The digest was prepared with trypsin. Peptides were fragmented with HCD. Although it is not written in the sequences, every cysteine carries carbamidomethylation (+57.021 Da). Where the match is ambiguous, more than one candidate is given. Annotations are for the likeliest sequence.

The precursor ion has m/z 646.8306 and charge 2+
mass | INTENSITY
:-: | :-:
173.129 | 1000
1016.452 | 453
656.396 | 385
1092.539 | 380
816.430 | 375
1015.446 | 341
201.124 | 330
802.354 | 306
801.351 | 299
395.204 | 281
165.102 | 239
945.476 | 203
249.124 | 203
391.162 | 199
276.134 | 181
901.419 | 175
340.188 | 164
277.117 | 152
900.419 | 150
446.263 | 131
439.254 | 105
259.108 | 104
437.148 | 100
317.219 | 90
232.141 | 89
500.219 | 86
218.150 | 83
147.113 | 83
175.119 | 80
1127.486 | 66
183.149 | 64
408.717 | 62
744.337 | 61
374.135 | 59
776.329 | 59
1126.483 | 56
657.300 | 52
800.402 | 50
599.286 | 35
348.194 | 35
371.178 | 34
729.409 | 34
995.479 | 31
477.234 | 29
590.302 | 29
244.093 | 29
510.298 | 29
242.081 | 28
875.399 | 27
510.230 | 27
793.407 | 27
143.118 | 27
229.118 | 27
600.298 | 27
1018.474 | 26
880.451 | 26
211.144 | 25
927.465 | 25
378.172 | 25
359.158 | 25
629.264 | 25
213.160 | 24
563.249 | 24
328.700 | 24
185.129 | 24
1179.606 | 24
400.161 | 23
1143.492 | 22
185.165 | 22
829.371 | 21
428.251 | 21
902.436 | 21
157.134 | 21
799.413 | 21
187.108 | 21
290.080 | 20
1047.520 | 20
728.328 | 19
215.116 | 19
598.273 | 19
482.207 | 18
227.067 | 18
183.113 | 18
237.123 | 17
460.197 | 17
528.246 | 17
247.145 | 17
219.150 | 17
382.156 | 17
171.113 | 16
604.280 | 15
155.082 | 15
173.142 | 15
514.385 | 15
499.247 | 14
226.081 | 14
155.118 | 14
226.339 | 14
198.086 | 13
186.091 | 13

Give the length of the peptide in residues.
It contains 11 residues.

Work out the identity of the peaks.
147.113 is y_1 | 218.150 is y_2 | 317.219 is y_3 | 446.263 is y_4 | 656.396 is y_6 | 328.700 is y_6²⁺ | 816.430 is y_7 | 408.717 is y_7²⁺ | 945.476 is y_8 | 1092.539 is y_9 | 201.124 is b_2 | 348.194 is b_3 | 477.234 is b_4 | 428.251 is y_4-H2O | 927.465 is y_8-H2O | 183.113 is b_2-H2O | 173.129 is a_2 | 340.188 is PIE internal | 371.178 is CPI internal | 437.148 is FEC internal | 439.254 is PIEV internal | 500.219 is ECPI internal

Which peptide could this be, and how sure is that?
1. TVFECPIEVAK: 99%
Probable co-eluting peptide: FQDVGSFDYGR/2 at m/z 645.79, with 175.119 is y_1 | 232.141 is y_2 | 276.134 is b_2 | 391.162 is b_3 | 395.204 is y_3 | 510.230 is y_4 | 657.300 is y_5 | 801.351 is y_7 | 900.419 is y_8 | 1015.446 is y_9